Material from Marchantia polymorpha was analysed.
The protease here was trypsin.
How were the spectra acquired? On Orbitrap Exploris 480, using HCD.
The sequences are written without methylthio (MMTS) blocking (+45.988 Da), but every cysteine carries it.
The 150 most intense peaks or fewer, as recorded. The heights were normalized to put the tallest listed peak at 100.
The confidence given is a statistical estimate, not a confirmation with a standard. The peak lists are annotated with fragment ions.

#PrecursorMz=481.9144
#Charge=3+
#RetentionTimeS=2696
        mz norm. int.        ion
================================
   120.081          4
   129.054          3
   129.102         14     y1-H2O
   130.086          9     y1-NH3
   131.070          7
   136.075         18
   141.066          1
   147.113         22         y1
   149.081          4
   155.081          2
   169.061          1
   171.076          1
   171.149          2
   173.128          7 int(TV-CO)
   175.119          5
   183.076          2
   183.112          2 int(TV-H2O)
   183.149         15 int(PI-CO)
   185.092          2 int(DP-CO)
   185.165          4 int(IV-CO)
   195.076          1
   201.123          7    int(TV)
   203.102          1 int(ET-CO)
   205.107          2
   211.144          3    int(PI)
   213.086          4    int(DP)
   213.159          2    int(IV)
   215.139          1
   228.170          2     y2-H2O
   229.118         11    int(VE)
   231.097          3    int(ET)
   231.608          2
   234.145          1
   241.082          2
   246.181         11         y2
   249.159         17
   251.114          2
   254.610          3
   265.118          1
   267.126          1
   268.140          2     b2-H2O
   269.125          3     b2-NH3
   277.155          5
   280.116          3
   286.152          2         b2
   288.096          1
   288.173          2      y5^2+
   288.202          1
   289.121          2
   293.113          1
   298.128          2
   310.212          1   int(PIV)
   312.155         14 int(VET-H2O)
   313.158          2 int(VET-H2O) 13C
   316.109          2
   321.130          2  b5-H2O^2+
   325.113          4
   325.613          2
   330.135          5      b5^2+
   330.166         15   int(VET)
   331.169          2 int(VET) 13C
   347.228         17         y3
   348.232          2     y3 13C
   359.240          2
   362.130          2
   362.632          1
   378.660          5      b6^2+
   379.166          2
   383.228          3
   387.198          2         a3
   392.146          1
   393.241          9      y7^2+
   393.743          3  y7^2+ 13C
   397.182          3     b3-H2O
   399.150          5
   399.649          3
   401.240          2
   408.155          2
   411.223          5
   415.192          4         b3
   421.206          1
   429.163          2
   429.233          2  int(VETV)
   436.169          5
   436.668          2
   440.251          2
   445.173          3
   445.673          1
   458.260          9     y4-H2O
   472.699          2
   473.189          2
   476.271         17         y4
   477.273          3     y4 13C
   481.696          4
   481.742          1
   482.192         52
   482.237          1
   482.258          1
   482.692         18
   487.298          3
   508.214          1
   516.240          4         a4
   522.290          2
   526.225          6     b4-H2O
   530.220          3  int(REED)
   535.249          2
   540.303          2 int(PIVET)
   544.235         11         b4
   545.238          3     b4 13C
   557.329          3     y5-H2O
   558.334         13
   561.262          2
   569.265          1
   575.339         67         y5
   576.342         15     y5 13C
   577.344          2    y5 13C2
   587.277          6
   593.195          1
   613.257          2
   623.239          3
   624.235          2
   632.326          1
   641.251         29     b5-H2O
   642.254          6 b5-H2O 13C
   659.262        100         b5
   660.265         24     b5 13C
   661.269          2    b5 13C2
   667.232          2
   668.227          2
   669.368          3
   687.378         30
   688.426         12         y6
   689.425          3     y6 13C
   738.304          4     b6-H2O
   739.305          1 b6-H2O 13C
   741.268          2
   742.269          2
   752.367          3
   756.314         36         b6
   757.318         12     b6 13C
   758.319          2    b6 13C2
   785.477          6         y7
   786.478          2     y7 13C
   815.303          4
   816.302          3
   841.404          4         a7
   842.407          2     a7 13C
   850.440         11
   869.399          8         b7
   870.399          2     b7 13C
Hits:
1) EREEDPIVETVK, 99%
Modifications: none
Formula: C61H102N16O24
Calculated mass: 1442.7253 Da
Share of listed intensity explained: 65%
Bonds covered: 10 of 11
Source protein: Uncharacterized protein (AXG93_163s1270, A0A176VCA7)
Residues: 545-556
Protein's organism: Marchantia polymorpha
Precursor neutral mass: 1442.721 Da
Residues whose order the peaks leave open: E1-R2
Probable second peptide in the scan: LYEAQAIR/2 at m/z 482.27, with y1 175.119, b2 277.155, y2 288.202, y3 359.240, y4 487.298, y5 558.334, y6 687.378, y7 850.440